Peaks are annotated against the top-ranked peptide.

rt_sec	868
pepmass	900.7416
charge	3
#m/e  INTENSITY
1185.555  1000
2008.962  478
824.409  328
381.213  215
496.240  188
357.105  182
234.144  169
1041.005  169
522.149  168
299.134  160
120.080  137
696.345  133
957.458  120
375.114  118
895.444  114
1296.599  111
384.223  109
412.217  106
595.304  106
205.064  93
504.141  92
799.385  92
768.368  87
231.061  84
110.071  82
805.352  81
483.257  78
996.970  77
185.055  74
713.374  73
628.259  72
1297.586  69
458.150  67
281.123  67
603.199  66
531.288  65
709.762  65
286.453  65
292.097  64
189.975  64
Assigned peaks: 234.14 (y_2), 381.21 (y_3), 496.24 (y_4), 595.30 (y_5), 799.39 (y_7), 957.46 (y_9), 1185.56 (y_11), 2008.96 (y_18), 231.06 (b_2), 375.11 (b_4), 522.15 (b_5), 1296.60 (y_12-17), 357.11 (b_4-18), 458.15 (b_5-64), 504.14 (b_5-18), 603.20 (b_6-18), 628.26 (b_7-64), 205.06 (int(GM(+15.99))), 281.12 (int(PSN-18)), 292.10 (int(SGM(+15.99))), 299.13 (int(PSN)), 412.22 (int(PSNI)), 696.35 (int(PSNIFH)), 110.07 (immonium H), 120.08 (immonium F)
Candidate sequences:
#1 DDSGM(+15.99)VAPSNIFHQPMASGFVDFSK (prob. 0.90)
Modified residues: oxidation on M5; Formula: C118H174N30O39S2; Backbone bonds with an ion: 11 of 24; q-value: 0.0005; Order taken from the database: S3-G4, V6-A7, P8-Q14, P15-M16, A17-S18, G19-F20, S24-K25

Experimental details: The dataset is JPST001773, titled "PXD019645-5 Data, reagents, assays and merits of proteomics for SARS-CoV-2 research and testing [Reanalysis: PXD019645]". Digested with trypsin. Spectra from Orbitrap Fusion Lumos.